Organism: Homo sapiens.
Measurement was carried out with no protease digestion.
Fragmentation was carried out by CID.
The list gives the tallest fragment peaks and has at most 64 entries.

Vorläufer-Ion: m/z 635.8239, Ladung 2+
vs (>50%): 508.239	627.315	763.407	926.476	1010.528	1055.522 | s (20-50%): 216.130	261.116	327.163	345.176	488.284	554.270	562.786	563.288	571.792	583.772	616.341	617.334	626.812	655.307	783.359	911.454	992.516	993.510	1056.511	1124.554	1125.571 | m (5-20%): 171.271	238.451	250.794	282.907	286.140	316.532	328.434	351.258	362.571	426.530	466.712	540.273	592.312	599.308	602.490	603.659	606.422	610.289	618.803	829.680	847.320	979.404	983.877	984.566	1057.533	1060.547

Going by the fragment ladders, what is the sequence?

The uncharged mass of the precursor at m/z 635.8239 (2+) is 1269.633 Da.

y series, read from the C-terminus, beginning at water plus a proton (19.018):
y2 261.116: +242.098 = a gap that fits N + Q (order open)
y4 488.284: +227.168 = a gap that fits K + V (order open)
y5 616.341: +128.057 = Q
y6 763.407: +147.066 = F
y7 926.476: +163.069 = Y
y8 1055.522: +129.046 = E
From the last y ion to the intact peptide (MH+): 215.12 = a gap that fits K + S (order open)

Starting from a proton (1.007), the b series reads from the N-terminus:
b2 216.130: +215.123 = a gap that fits K + S (order open)
b3 345.176: +129.046 = E
b4 508.239: +163.063 = Y
b5 655.307: +147.068 = F
b6 783.359: +128.052 = Q
b7 911.454: +128.095 = K
b8 1010.528: +99.074 = V
b9 1124.554: +114.026 = N
How far from the last b ion to MH+ minus water? 128.08 = Q

Together the steps give <gap 215.123>EYFQKVNQ, with each open stretch written as its mass.

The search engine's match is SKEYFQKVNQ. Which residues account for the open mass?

215.123 = SK (calculated 215.127)
The whole peptide comes to 1269.635 Da, against 1269.633 measured.

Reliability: 0.99
Annotation: 627.315 parent-NH3²⁺, 763.407 y(6), 926.476 y(7), 1055.522 y(8), 1010.528 b(8), 508.239 b(4), 488.284 y(4), 616.341 y(5), 345.176 b(3), 1124.554 b(9), 563.288 b(9)²⁺ 13C, 562.786 b(9)²⁺, 216.130 b(2), 911.454 b(7), 626.812 parent-H2O²⁺, 261.116 y(2), 655.307 b(5), 783.359 b(6), 993.510 b(8)-NH3, 554.270 b(9)-NH3²⁺, 327.163 b(3)-H2O, 992.516 b(8)-H2O, 599.308 y(5)-NH3, 592.312 y(9)²⁺